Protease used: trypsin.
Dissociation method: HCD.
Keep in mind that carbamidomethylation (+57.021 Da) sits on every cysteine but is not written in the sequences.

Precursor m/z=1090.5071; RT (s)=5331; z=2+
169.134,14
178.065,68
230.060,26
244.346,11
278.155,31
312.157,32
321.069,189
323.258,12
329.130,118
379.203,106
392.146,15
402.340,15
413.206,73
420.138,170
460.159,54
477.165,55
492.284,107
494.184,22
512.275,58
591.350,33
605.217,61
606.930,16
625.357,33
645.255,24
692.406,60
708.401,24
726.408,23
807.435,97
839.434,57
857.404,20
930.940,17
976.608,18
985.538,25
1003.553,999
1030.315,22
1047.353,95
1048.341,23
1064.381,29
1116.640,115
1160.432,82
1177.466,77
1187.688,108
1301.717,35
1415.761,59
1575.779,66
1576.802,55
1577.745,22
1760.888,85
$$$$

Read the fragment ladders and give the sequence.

The precursor, m/z 1090.5071 with charge state 2+, has neutral mass 2179.000 Da.

y series, C-terminal residue first, counted from water plus a proton (19.018):
y2 278.155: +259.137 = a gap consistent with K + M
y3 379.203: +101.048 = T
y4 492.284: +113.081 = L/I
y5 591.350: +99.066 = V
y6 692.406: +101.056 = T
y7 807.435: +115.029 = D
y9 1003.553: +196.118 = a gap consistent with P + V
y10 1116.640: +113.087 = L/I
y11 1187.688: +71.048 = A
y12 1301.717: +114.029 = N
y13 1415.761: +114.044 = N
y14 1575.779: +160.018 = C(+57.02)
From the final y ion to the full peptide (MH+): 604.23 = a gap, not read here

With a proton (1.007) as the starting point, the b ladder from the N-terminus reads:
b2 321.069: +320.062 = a mass that would fit C(+57.02) + C(+57.02)
b3 420.138: +99.069 = V
b4 477.165: +57.027 = G
b5 605.217: +128.052 = Q
b(n) 1064.381: +459.164 = a gap, not read here
b(n) 1177.466: +113.085 = L/I

So far the sequence reads [gap 320.062]VGQCNNAL[gap 196.118]DTVLT[gap 259.137], with masses in place of the unread parts. Any L could be I.

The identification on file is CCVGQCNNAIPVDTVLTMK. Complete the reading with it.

- C(+57.02)C(+57.02): calculated 320.061, observed 320.062
- PV: calculated 196.121, observed 196.118
- MK: calculated 259.135, observed 259.137
Peptide mass: 2178.989 Da (calculated).

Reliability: 99%
Marked peaks:
y2	278.155
y3	379.203
y4	492.284
y5	591.350
y6	692.406
y7	807.435
y9	1003.553
y10	1116.640
y11	1187.688
y12	1301.717
y13	1415.761
y14	1575.779
y16	1760.888
b2	321.069
b3	420.138
b4	477.165
b5	605.217
b9	1064.381
b10	1177.466
y9-18	985.538
b9-17	1047.353
b10-17	1160.432
a3	392.146
internal-PVD	312.157
internal-PVDT	413.206
internal-PVDTV	512.275
internal-PVDTVL	625.357